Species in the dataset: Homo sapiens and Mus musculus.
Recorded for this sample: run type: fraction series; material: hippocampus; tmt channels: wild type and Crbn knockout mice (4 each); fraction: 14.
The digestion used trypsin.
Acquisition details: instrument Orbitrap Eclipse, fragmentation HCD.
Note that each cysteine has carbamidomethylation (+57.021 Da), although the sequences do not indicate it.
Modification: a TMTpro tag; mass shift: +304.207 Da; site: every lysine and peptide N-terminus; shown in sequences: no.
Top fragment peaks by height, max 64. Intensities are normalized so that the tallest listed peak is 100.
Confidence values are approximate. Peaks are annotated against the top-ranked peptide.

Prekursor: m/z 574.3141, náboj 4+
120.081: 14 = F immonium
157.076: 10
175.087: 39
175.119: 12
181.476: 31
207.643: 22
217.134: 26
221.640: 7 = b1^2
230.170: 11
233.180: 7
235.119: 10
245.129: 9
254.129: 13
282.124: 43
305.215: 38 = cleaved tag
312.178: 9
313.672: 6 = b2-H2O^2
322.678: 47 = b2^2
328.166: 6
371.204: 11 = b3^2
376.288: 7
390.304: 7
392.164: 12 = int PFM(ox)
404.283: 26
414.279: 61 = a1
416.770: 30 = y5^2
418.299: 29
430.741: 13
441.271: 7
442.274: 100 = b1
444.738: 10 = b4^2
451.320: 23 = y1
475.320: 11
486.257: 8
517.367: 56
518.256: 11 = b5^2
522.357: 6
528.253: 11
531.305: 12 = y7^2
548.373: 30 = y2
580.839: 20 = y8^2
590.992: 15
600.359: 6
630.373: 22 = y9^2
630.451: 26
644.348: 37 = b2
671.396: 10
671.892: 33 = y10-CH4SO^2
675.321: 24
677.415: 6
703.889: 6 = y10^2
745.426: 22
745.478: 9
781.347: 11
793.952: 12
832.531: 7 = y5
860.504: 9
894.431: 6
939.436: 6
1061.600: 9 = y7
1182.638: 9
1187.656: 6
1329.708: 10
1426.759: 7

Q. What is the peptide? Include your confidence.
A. HW(ox)PFM(ox)VVNDAGRPK
Assignment confidence: fairly confident